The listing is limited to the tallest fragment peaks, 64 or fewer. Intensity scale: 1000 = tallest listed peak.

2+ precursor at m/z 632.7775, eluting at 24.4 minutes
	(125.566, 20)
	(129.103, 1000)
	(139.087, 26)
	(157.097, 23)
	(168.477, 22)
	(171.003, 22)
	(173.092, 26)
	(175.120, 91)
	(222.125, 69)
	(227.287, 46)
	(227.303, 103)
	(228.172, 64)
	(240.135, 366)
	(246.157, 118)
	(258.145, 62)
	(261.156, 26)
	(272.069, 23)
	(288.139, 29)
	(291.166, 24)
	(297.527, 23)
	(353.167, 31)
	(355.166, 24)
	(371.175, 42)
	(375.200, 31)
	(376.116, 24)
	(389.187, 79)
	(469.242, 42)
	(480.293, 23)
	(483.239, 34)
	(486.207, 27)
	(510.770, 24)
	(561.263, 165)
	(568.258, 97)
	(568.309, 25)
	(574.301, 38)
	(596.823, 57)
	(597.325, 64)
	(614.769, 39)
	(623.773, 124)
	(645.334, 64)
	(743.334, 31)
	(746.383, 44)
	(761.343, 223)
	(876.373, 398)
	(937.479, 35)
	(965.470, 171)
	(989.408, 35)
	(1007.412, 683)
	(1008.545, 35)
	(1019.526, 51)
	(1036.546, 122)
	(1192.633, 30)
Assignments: 175.120 is y1 | 240.135 is b2-H2O | 246.157 is y2 | 258.145 is b2 | 371.175 is b3-H2O | 375.200 is y3 | 376.116 is int(MDE) | 389.187 is b3 | 486.207 is b4-H2O | 561.263 is y5 | 568.258 is y10++ | 623.773 is prec-H2O++ | 743.334 is y7-H2O | 761.343 is y7 | 876.373 is y8 | 989.408 is y9-H2O | 1007.412 is y9
Assignment: EKMDEAGEEAR 0.99
Chemical formula: C49H81N15O22S
Theoretical neutral mass: 1263.5401 Da
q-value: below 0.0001
Measured neutral mass: 1263.540 Da
Residues whose order the peaks leave open: E5-A6, G7-E8

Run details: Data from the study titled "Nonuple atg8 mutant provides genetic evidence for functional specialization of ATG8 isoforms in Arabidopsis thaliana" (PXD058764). Sample species: Arabidopsis thaliana. Recorded for this sample: strain: Col-0; material: seedlings, 7-day-old; extract: streptavidin pull-down of biotinylated proteins, on-bead trypsin digest. Protein digestion was performed with trypsin. Fragmentation: HCD; instrument: Orbitrap Exploris 480.